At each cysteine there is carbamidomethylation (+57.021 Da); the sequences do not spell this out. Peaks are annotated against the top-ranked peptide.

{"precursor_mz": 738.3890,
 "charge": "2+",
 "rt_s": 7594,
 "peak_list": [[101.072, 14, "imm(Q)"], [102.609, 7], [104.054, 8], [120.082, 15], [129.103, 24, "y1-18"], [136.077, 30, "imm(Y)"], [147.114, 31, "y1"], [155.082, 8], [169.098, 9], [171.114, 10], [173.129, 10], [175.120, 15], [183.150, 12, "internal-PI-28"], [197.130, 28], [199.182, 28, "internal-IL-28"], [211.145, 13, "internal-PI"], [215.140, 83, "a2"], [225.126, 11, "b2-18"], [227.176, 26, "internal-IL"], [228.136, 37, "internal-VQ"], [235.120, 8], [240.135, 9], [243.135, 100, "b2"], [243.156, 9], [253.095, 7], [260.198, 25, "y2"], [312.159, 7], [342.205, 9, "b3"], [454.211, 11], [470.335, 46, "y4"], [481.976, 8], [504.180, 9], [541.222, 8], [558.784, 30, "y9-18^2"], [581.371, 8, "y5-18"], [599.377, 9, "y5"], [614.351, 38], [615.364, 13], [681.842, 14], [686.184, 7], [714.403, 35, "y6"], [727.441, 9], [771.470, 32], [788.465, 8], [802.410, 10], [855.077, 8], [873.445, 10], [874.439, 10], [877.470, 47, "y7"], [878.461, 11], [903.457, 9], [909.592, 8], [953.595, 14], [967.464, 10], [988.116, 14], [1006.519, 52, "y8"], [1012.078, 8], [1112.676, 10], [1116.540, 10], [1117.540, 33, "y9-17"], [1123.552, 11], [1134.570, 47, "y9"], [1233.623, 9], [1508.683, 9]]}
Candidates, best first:
1) ELVQEYDEPILK - 99%
Modified residues: none
Theoretical neutral mass: 1474.7555 Da
Matched intensity: 62%
Backbone bonds with an ion: 9 of 11
Source protein: Nucleosome assembly protein 1-like 4 (NAP1L4, Q99733)
Residues: 175-186
Residues whose order the peaks leave open: E1-L2, P9-I10

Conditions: The sample is from Homo sapiens. The sample: method: Q Exactive, LC-MS/MS. The experiment used HCD for fragmentation.